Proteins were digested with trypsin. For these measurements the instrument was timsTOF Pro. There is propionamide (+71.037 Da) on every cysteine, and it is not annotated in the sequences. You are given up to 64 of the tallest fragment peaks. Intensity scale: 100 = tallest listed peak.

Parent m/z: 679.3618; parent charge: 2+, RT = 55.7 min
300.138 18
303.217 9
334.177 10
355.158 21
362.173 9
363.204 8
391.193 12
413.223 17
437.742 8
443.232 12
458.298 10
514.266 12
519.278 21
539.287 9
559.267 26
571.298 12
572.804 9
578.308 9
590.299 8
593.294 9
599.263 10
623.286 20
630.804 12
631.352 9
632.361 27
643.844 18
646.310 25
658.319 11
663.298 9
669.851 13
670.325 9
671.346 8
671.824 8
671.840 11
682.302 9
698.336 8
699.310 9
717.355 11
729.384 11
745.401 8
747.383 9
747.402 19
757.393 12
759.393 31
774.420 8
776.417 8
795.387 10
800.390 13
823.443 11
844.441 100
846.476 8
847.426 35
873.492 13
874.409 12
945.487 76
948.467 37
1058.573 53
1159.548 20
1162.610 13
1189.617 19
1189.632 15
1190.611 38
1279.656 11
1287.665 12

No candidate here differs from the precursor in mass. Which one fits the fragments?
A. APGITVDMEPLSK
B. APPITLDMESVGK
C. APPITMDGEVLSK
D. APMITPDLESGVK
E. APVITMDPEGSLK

The answer is D. Ion types: b and y; matched: 2 for A, 3 for B, 4 for C, 11 for D and 2 for E.

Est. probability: 0.99
Fragment ions: 519.278 = y5; 632.361 = y6; 747.383 = y7; 844.441 = y8; 945.487 = y9; 1058.573 = y10; 1189.617 = y11; 643.844 = y12(2+); 300.138 = b3; 413.223 = b4; 514.266 = b5; 729.384 = y7-18; 443.232 = int PMIT; 599.263 = int PDLESG